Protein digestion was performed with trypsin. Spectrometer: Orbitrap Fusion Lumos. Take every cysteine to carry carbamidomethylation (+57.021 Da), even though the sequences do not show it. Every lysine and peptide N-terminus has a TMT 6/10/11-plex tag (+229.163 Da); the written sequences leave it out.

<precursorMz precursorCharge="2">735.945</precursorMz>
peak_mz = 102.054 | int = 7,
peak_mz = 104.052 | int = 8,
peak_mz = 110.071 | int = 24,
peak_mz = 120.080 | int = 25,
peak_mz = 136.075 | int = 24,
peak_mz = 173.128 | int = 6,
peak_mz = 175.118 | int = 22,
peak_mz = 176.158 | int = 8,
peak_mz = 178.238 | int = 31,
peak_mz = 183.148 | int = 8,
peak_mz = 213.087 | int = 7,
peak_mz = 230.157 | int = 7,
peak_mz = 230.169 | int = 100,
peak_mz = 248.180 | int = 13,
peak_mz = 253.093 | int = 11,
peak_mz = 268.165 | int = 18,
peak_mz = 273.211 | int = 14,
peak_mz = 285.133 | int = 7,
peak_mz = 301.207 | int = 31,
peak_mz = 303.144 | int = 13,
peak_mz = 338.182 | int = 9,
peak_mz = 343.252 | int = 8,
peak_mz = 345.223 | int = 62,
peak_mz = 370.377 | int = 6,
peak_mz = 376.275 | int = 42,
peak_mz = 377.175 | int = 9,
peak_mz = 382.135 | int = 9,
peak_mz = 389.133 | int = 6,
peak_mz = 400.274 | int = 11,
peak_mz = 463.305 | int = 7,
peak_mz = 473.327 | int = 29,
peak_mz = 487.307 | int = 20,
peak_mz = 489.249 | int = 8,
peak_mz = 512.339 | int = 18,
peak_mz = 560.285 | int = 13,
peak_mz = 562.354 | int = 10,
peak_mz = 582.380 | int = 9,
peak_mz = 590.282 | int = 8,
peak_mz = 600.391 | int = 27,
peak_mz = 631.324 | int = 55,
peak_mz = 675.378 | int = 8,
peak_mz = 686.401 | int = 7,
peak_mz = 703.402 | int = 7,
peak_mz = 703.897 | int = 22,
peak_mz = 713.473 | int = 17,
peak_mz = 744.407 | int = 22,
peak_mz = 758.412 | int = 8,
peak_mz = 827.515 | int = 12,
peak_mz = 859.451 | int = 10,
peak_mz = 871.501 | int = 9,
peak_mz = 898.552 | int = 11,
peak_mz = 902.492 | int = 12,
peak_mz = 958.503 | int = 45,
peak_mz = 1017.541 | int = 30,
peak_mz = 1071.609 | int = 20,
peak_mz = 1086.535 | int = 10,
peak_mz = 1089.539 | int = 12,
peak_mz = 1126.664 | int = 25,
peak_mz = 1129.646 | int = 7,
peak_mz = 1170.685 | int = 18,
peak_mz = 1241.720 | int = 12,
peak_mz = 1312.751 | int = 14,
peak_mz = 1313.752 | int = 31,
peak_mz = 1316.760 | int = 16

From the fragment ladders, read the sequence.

Precursor at m/z 735.945 and 2+, hence neutral mass 1469.875 Da.

The y ladder begins at 19.018 (water plus a proton) and is read from the C-terminus:
y1 175.118: +156.100 = R
y3 345.223: +170.105 = a gap that could be A + V, or G + L/I
y(n) 758.412: +413.189 = an open gap
y(n) 871.501: +113.089 = L/I
y(n) 1071.609: +200.108 = a gap that could be L/I + S, or T + V
y(n) 1170.685: +99.076 = V
The gap from the last y ion to the whole peptide (MH+) is 300.20, which corresponds to A with the terminal +229.16

We read the b series from the N-terminus, starting from a proton (1.007):
b1 301.207: +300.200 = A with the terminal +229.16
b2 400.274: +99.067 = V
b3 487.307: +87.033 = S
b4 600.391: +113.084 = L/I
b5 713.473: +113.082 = L/I
b6 827.515: +114.042 = N
b7 898.552: +71.037 = A
b9 1126.664: +228.112 = a gap that could be D + L/I, or E + V, or M + P
Step from the last b ion to MH+ less water: 326.21 = an open gap

Combined: AVSLLNA<gap 228.112><gap 170.105>R. These steps give only the mass of each gap. Any L could be I.

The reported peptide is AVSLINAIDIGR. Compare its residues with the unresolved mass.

228.112: ID, 228.111 by calculation
170.105: IG, 170.106 by calculation
The peptide's calculated mass is 1469.877 Da.

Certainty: 99%
Peak assignments:
175.118 → y(1)
345.223 → y(3)
758.412 → y(7)
871.501 → y(8)
1071.609 → y(10)
1170.685 → y(11)
301.207 → b(1)
400.274 → b(2)
487.307 → b(3)
600.391 → b(4)
713.473 → b(5)
827.515 → b(6)
898.552 → b(7)
1126.664 → b(9)
582.380 → b(4)-H2O
273.211 → a(1)
230.169 → tag ion